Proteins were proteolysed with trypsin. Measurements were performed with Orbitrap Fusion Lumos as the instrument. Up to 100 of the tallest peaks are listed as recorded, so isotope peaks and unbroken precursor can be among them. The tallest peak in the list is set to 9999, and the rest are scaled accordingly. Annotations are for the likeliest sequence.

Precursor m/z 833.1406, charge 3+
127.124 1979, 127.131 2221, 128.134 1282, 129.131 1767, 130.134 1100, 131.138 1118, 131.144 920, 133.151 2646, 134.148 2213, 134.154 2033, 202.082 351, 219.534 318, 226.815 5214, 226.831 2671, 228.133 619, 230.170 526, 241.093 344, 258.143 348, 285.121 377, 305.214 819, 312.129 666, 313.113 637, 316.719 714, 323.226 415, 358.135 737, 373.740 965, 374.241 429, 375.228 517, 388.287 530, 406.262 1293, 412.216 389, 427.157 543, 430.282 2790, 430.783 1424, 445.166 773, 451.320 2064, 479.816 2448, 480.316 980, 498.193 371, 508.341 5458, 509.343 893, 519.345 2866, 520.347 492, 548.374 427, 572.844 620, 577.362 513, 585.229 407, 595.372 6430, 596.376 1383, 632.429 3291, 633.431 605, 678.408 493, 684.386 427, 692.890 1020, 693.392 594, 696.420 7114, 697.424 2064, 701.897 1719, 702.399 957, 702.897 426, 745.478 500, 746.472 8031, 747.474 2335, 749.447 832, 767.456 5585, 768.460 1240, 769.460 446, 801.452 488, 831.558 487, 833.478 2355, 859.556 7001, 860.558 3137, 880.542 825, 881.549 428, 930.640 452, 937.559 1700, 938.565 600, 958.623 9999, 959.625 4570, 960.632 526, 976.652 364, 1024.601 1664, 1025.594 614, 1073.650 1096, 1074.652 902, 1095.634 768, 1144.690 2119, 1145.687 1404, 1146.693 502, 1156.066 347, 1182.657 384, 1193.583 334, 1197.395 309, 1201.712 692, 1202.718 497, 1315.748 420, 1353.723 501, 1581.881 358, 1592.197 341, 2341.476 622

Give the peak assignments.
| m/z | ion |
|---|---|
| 451.320 | y1 +K[TMTpro] |
| 508.341 | y2 +G |
| 595.372 | y3 +S |
| 696.420 | y4 +T |
| 767.456 | y5 +A |
| 880.542 | y6 +L |
| 937.559 | y7 +G |
| 1024.601 | y8 +S |
| 1095.634 | y9 +A |
| 1182.657 | y10 +S |
| 1353.723 | y12 +GN |
| 406.262 | b1 +[TMTpro]-T |
| 519.345 | b2 +I |
| 632.429 | b3 +L |
| 746.472 | b4 +N |
| 859.556 | b5 +L |
| 958.623 | b6 +V |
| 1073.650 | b7 +N[Deamidated] |
| 1144.690 | b8 +A |
| 1201.712 | b9 +G |
| 1315.748 | b10 +N |
| 577.362 | y3-H2O |
| 678.408 | y4-H2O |
| 749.447 | y5-H2O |
| 375.228 | y5-H2O++ |
| 831.558 | a5 |
| 202.082 | int(NS) |
| 228.133 | int(LN) |
| 258.143 | int(SGL) |
| 358.135 | int(N[Deamidated]AGN) |
| 305.214 | cleaved tag |
| 127.124 | tag reporter |
| 127.131 | tag reporter |
| 128.134 | tag reporter |
| 129.131 | tag reporter |
| 130.134 | tag reporter |
| 131.138 | tag reporter |
| 131.144 | tag reporter |
| 133.151 | tag reporter |
| 134.148 | tag reporter |
| 134.154 | tag reporter |
| 509.343 | y2 M+1 |
| 520.347 | b2 M+1 |
| 596.376 | y3 M+1 |
| 633.431 | b3 M+1 |
| 697.424 | y4 M+1 |
| 747.474 | b4 M+1 |
| 768.460 | y5 M+1 |
| 769.460 | y5 M+2 |
| 860.558 | b5 M+1 |
| 881.549 | y6 M+1 |
| 938.565 | y7 M+1 |
| 959.625 | b6 M+1 |
| 960.632 | b6 M+2 |
| 1074.652 | b7 M+1 |
| 1145.687 | b8 M+1 |
| 1146.693 | b8 M+2 |
| 1202.718 | b9 M+1 |

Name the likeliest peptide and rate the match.
- [TMTpro]-TILNLVN[Deamidated]AGNSASGLATSGK[TMTpro] [almost certain, 99%]

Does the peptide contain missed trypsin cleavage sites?
Zero.